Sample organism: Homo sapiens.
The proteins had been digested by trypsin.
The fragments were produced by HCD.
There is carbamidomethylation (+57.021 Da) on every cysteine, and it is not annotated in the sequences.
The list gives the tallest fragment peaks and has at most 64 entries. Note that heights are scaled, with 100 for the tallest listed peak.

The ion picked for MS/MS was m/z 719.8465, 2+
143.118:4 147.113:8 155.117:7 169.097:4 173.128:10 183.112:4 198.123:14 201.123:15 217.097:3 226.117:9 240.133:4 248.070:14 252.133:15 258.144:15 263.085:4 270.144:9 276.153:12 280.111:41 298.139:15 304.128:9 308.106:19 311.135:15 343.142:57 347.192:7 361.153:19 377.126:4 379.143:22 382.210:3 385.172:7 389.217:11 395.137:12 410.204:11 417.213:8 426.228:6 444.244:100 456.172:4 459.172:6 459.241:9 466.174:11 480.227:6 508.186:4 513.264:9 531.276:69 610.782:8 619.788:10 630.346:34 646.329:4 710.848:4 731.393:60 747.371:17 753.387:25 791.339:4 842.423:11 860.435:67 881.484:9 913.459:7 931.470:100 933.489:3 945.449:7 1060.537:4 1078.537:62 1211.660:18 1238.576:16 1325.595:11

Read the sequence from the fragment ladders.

In neutral form, the 2+ precursor at m/z 719.8465 has a mass of 1437.678 Da.

y ladder from the C-terminus, baseline water + proton = 19.018:
y1 147.113: +128.095 = K
y2 276.153: +129.040 = E
y3 347.192: +71.039 = A
y4 444.244: +97.052 = P
y5 531.276: +87.032 = S
y6 630.346: +99.070 = V
y7 731.393: +101.047 = T
y8 860.435: +129.042 = a gap consistent with E
y9 931.470: +71.035 = A
y10 1078.537: +147.067 = F
y11 1238.576: +160.039 = C(+57.02)
y12 1325.595: +87.019 = S
From the last y ion to the intact peptide (MH+): 113.09 = L/I

Beginning at a proton (1.007), read the b ions from the N-terminus:
b2 201.123: +200.116 = a gap that may be L/I + S, or T + V (this step gives no order)
b3 361.153: +160.030 = C(+57.02)

The steps fix LSCFA<129.042>TVSPAEK, where a mass stands for residues that they leave open. I and L are not distinguished.

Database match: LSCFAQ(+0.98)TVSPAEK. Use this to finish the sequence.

The gap of 129.042 is Q(+0.98), calculated 129.043.
The peptide's calculated mass is 1437.681 Da.

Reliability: very high
Peak annotations: y4 at 444.244 | y9 at 931.470 | y5 at 531.276 | y8 at 860.435 | y10 at 1078.537 | y7 at 731.393 | b3-H2O at 343.142 | internal CF-CO at 280.111 | y6 at 630.346 | internal CFA at 379.143 | b3 at 361.153 | internal CF at 308.106 | y11 at 1238.576 | b2 at 201.123 | internal PAE at 298.139 | y2-H2O at 258.144 | internal SC at 248.070 | internal SCF at 395.137 | y2 at 276.153 | y8-H2O at 842.423 | internal SCFA at 466.174 | y12 at 1325.595 | a2 at 173.128 | y11++ at 619.788 | y5-H2O at 513.264 | y11-H2O++ at 610.782 | y1 at 147.113 | y9-H2O at 913.459 | internal SPAE at 385.172 | y3 at 347.192 | y10-H2O at 1060.537 | internal CFAQ(+0.98) at 508.186 | internal SCF-H2O at 377.126 | internal PA at 169.097 | b7-H2O at 791.339 | b2-H2O at 183.112